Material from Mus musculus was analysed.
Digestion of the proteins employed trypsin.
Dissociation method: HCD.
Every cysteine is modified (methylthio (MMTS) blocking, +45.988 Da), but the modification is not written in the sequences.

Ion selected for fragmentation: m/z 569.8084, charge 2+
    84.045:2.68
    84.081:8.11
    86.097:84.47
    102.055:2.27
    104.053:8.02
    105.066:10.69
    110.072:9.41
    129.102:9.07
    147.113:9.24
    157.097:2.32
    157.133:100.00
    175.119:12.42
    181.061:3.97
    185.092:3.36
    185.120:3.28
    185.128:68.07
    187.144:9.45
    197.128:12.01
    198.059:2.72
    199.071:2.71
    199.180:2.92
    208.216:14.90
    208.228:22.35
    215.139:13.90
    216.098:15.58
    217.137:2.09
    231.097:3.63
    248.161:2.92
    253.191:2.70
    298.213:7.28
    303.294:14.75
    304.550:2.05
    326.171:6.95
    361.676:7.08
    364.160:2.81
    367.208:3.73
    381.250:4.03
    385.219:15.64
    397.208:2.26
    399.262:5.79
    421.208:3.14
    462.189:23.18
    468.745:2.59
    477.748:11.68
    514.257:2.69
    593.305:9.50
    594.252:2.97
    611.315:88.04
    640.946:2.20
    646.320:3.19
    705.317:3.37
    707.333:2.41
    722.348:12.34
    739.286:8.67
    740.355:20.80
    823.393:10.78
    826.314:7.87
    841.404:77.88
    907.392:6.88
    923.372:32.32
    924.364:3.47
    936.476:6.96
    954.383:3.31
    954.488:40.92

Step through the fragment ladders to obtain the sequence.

The uncharged mass of the precursor at m/z 569.8084 (2+) is 1137.602 Da.

From the C-terminus, the y series, with water plus one proton (19.018) as its origin:
y1 147.113: +128.095 = K
y2 248.161: +101.048 = T
y3 385.219: +137.058 = H
y4 514.257: +129.038 = E
y5 611.315: +97.058 = P
y6 740.355: +129.040 = E
y7 841.404: +101.049 = T
y8 954.488: +113.084 = L/I
MH+ minus the last y ion: 184.12 = possibly A + L/I (order not shown)

b ladder, read from the N-terminal end, beginning with a proton (1.007):
b2 185.128: +184.121 = possibly A + L/I (order not shown)
b3 298.213: +113.085 = L/I
b4 399.262: +101.049 = T

The steps fix [184.121]LTEPEHTK, where a mass stands for residues that they leave open. I and L are not distinguished.

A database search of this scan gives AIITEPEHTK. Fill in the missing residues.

The gap of 184.121 is AI, calculated 184.121.
Peptide mass: 1137.603 Da (calculated).

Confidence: confident
Fragment matches: 147.113: y1, 248.161: y2, 385.219: y3, 514.257: y4, 611.315: y5, 740.355: y6, 841.404: y7, 421.208: y7^2, 954.488: y8, 477.748: y8^2, 185.128: b2, 298.213: b3, 399.262: b4, 129.102: y1-H2O, 367.208: y3-H2O, 593.305: y5-H2O, 722.348: y6-H2O, 361.676: y6-H2O^2, 823.393: y7-H2O, 936.476: y8-H2O, 468.745: y8-H2O^2, 381.250: b4-H2O, 157.133: a2, 187.144: int(IT-CO), 197.128: int(IT-H2O), 215.139: int(IT), 231.097: int(TE), 364.160: int(PEH), 84.045: imm. E-H2O, 84.081: imm. K-NH3, 86.097: imm. L/I, 102.055: imm. E, 110.072: imm. H